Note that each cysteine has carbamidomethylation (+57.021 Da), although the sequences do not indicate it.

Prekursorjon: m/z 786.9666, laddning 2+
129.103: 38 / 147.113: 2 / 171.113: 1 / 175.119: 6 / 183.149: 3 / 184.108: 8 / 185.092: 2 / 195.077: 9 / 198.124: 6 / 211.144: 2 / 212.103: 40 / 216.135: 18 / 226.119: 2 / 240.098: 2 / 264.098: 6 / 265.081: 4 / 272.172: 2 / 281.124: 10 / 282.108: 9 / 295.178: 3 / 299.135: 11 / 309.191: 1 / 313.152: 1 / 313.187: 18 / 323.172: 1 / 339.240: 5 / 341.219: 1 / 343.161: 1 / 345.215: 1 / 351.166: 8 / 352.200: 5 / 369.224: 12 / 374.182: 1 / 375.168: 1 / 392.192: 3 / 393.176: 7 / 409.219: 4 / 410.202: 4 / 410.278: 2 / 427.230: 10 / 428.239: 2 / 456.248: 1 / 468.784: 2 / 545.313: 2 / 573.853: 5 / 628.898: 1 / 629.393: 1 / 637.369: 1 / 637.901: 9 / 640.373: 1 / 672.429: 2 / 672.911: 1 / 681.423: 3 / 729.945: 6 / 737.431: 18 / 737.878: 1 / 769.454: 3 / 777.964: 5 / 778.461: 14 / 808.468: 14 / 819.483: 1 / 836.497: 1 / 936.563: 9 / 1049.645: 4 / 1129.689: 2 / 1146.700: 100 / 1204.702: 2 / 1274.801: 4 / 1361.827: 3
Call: NPSKPIKAPSALPPR
Match probability: 99%
Formula: C71H121N21O19
Error: +2.5 ppm
Explained intensity: 78%
Cleavages seen: 12 of 14
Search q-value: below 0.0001
From protein: OTU domain-containing protein 4 (OTUD4, Q01804)
Position in protein: 366-380
Taxon: Homo sapiens
Observed mass: 1571.919 Da
Assignments: 1146.700: y11+, 212.103: b2+, 313.187: int. PSK, 737.431: y7+, 216.135: int. SK, 808.468: y8+, 369.224: y3+, 299.135: b3+, 427.230: b4+, 281.124: b3-H2O+, 282.108: b3-NH3+, 195.077: b2-NH3+, 936.563: y9+, 637.901: y12++, 184.108: a2+, 198.124: int. SK-H2O, 175.119: y1+, 729.945: y14++, 352.200: y3-NH3+, 573.853: y11++, 777.964: p-H2O++, 339.240: int. KPI, 1049.645: y10+, 1274.801: y12+, 410.202: b4-NH3+, 409.219: b4-H2O+, 1361.827: y13+, 681.423: y13++, 183.149: int. PI-CO, 295.178: int. PSK-H2O, 185.092: int. PS, 211.144: int. PI, 410.278: int. PIKA, 468.784: y9++, 1204.702: b12+, 272.172: y2+, 637.369: b6+, 640.373: y6+, 836.497: b8+, 629.393: y12-NH3++, 628.898: y12-H2O++

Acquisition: The sample was sourced from Homo sapiens. Sample conditions: strain: Panc-1; material: pancreatic ductal adenocarcinoma cells; treatment: pull-down with bait Flag-PAI-1; extract: anti-Flag immunoprecipitate. Proteolysis was carried out with trypsin. Data were collected with HCD fragmentation on Q Exactive Plus.